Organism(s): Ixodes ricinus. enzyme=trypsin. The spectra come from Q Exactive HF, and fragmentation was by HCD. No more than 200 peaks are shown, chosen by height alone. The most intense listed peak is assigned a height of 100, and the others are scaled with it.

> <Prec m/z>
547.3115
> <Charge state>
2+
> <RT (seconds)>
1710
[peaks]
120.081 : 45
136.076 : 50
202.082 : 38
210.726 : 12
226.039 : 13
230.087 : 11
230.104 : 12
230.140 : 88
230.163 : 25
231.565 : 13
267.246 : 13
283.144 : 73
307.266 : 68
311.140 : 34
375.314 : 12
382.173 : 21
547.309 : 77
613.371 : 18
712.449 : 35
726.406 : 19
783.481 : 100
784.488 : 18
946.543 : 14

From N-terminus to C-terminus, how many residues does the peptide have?
Length: 9 residues.

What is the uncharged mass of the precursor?
The expression (m/z − 1.00728) × 2 evaluates to 1092.608 Da.

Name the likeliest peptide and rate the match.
{"FYAVVRNPK": "99%"}

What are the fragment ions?
- imm F, 120.081
- imm Y, 136.076
- a2, 283.144
- b2, 311.140
- b3, 382.173
- prec²⁺, 547.309
- y5, 613.371
- y6, 712.449
- y7, 783.481
- y7+i, 784.488
- y8, 946.543

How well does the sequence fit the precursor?
Computed m/z 547.3113, giving +0.4 ppm error.

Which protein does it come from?
Alpha-2-macroglobulin 2 splicing variant 1 (A0A6B0VH44), residues 44 to 52 (not unique: other genes encoding it, 2).

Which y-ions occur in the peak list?
y5, y6, y7 and y8.